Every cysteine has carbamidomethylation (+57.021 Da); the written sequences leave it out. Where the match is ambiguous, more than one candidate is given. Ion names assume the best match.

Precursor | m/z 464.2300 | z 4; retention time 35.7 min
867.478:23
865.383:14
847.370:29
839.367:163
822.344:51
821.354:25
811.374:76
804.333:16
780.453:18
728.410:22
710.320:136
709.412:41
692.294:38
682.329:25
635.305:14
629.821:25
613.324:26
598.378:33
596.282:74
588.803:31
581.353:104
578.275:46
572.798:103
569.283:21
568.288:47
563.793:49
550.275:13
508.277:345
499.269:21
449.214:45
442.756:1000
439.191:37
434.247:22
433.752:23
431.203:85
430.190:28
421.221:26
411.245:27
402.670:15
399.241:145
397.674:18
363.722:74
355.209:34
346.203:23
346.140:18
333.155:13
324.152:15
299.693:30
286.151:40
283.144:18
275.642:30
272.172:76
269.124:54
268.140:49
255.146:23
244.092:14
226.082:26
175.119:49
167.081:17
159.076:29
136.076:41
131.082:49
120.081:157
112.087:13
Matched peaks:
- 175.12: y(1)
- 272.17: y(2)
- 598.38: y(5)
- 299.69: y(5) 2+
- 363.72: y(6) 2+
- 399.24: y(7) 2+
- 442.76: y(8) 2+
- 508.28: y(9) 2+
- 572.80: y(10) 2+
- 629.82: y(11) 2+
- 286.15: b(2)
- 449.21: b(3)
- 596.28: b(4)
- 710.32: b(5)
- 839.37: b(6)
- 255.15: y(2)-NH3
- 411.25: y(3)-NH3
- 581.35: y(5)-NH3
- 709.41: y(6)-NH3
- 355.21: y(6)-NH3 2+
- 780.45: y(7)-NH3
- 867.48: y(8)-NH3
- 433.75: y(8)-H2O 2+
- 434.25: y(8)-NH3 2+
- 499.27: y(9)-H2O 2+
- 563.79: y(10)-H2O 2+
- 268.14: b(2)-H2O
- 269.12: b(2)-NH3
- 431.20: b(3)-H2O
- 578.28: b(4)-H2O
- 821.35: b(6)-H2O
- 822.34: b(6)-NH3
- 421.22: a(3)
- 568.29: a(4)
- 682.33: a(5)
- 811.37: a(6)
- 131.08: SA-CO internal
- 159.08: SA internal
- 226.08: NE-H2O internal
- 244.09: NE internal
- 112.09: imm. R-NH3
- 120.08: imm. F
- 136.08: imm. Y
Top candidate: ERYFNEMSAQGLRPR
Probability correct: 90%
PTMs: none | Chemical formula: C79H124N26O24S | Monoisotopic mass: 1852.9002 Da | Precursor mass error: -5.0 ppm | Explained intensity: 89% | Bonds covered: 11 of 14 | Organism: Homo sapiens | Neutral mass: 1852.891 Da | Order taken from the database: E1-R2, G11-R13

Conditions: This one is from Homo sapiens. Fragmentation was done with HCD.